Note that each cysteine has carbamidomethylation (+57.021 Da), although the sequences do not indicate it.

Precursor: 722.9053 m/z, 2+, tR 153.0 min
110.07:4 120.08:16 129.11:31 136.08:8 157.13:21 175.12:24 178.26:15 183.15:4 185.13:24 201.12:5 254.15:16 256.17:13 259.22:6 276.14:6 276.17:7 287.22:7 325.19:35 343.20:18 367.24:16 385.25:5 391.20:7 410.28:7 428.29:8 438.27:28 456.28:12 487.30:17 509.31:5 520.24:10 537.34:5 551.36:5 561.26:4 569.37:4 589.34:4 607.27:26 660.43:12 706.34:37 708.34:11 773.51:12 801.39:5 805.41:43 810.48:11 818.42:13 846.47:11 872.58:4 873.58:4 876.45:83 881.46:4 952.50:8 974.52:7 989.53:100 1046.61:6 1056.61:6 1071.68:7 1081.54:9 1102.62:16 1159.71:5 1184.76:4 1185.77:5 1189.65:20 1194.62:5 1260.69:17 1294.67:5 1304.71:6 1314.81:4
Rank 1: ALASIIAVVSETDR - 99%
Formula: C62H109N17O22
Monoisotopic mass: 1443.7933 Da
Precursor error: +1.9 ppm
Matched intensity: 62%
Backbone bonds with an ion: 11 of 13
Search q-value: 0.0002
Taxon: Rhizobium etli
Residues the ladder does not order: A1-L2, T12-D13
Annotated peaks: y9 at 989.53 | y8 at 876.45 | y7 at 805.41 | y6 at 706.34 | b4-H2O at 325.19 | b5-H2O at 438.27 | y5 at 607.27 | b2 at 185.13 | y1 at 175.12 | a2 at 157.13 | y11 at 1189.65 | b4 at 343.20 | y12 at 1260.69 | y10 at 1102.62 | b3 at 256.17 | b5 at 456.28 | y4 at 520.24 | a5 at 428.29 | y3 at 391.20 | int. LASI at 385.25 | int. SI at 201.12 | b6-H2O at 551.36 | b6 at 569.37

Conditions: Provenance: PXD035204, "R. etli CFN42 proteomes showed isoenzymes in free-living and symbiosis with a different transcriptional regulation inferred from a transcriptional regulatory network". Organism: Rhizobium etli CFN 42. Protease for the digest: trypsin. Instrument = LTQ; fragmentation = HCD.